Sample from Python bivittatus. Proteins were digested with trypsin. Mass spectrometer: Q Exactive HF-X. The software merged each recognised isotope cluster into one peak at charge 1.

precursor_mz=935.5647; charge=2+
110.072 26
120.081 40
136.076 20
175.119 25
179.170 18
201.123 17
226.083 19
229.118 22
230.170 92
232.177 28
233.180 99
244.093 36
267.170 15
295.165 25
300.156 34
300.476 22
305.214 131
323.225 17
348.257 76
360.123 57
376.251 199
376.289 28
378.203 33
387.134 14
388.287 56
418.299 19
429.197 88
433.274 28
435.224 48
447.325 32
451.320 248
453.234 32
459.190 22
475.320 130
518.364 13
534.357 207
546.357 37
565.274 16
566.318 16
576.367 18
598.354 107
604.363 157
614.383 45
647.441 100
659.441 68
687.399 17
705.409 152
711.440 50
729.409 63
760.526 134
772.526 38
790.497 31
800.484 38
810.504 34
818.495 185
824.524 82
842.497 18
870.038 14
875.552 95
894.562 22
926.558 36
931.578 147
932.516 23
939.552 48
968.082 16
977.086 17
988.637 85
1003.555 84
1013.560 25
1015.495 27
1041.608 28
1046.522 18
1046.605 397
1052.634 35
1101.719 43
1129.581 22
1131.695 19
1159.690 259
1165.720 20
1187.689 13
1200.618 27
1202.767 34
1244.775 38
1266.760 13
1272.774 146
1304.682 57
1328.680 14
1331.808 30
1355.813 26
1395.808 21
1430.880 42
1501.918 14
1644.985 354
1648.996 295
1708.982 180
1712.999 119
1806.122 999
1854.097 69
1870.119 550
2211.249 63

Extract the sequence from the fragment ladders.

The precursor at m/z 935.5647, charge 2+, has a neutral mass of 1869.115 Da.

y-ion ladder, read starting at the C-terminus, from H2O plus a proton (19.018):
y1 451.320: +432.302 = K(+304.21)
y2 598.354: +147.034 = M(+15.99)
y3 711.440: +113.086 = L/I
y4 824.524: +113.084 = L/I
y5 939.552: +115.028 = D
y6 1052.634: +113.082 = L/I
y7 1165.720: +113.086 = L/I
y8 1266.760: +101.040 = T
y9 1395.808: +129.048 = E
MH+ minus the last y ion: 474.31 = a gap that fits A + V, or G + L/I, after taking off the terminal +304.21 (order open)

b ladder, starting at 1.007 for a proton, read from the N-terminus:
b1 376.251: +375.244 = A with the terminal +304.21
b2 475.320: +99.069 = V
b3 604.363: +129.043 = E
b4 705.409: +101.046 = T
b5 818.495: +113.086 = L/I
b6 931.578: +113.083 = L/I
b7 1046.605: +115.027 = D
b8 1159.690: +113.085 = L/I
b9 1272.774: +113.084 = L/I
Last b ion to MH+ minus water: 579.34 = a gap that fits K(+304.21) + M(+15.99) (order open)

This spectrum was matched to [TMTpro]-AVETLLDLIM[Oxidation]K[TMTpro], which has a computed mass of 1869.114 Da. The masses do not tell L from I, so that choice is not read from the ladders.

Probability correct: 99%
Ion assignments:
y1+ 451.320
y2+ 598.354
y3+ 711.440
y4+ 824.524
y5+ 939.552
y6+ 1052.634
y7+ 1165.720
y8+ 1266.760
y9+ 1395.808
b1+ 376.251
b2+ 475.320
b3+ 604.363
b4+ 705.409
b5+ 818.495
b6+ 931.578
b7+ 1046.605
b8+ 1159.690
b9+ 1272.774
y2-CH4SO+ 534.357
y3-CH4SO+ 647.441
y4-CH4SO+ 760.526
y5-CH4SO+ 875.552
y6-CH4SO+ 988.637
y7-CH4SO+ 1101.719
y8-CH4SO+ 1202.767
y9-CH4SO+ 1331.808
y10-CH4SO+ 1430.880
b4-H2O+ 687.399
b5-H2O+ 800.484
b10-CH4SO+ 1355.813
a1+ 348.257
a2+ 447.325
a3+ 576.367
a5+ 790.497
a8+ 1131.695
a9+ 1244.775
p-H2O++ 926.558
p+ 1870.119
tag ion 305.214